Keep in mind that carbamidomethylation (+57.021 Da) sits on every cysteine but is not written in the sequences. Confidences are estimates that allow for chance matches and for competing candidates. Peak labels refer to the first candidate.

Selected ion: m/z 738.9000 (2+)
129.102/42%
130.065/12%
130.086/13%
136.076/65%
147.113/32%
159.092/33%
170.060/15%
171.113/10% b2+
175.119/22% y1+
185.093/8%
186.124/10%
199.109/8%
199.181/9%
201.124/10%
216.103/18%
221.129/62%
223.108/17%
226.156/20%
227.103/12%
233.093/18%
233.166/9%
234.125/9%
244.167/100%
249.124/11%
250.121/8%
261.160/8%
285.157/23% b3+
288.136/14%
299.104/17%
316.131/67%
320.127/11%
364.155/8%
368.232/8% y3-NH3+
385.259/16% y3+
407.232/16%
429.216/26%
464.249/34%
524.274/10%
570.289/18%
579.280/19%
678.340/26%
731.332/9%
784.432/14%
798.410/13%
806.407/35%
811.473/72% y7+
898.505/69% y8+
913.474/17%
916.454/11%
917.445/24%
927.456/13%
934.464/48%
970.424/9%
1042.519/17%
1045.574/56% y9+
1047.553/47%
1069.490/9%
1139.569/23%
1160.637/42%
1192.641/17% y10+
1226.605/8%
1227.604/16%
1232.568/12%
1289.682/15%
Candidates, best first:
1) LGNFFSPETVPLR 0.99
PTMs: none
Formula: C69H105N17O19
Theoretical neutral mass: 1475.7773 Da
Precursor error: +5.5 ppm
Bond coverage: 7 of 12
Stretches of unproven order: L1-G2, P7-V10, P11-L12

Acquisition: Proteolysis: trypsin. The experiment used Orbitrap Fusion Lumos as its mass spectrometer.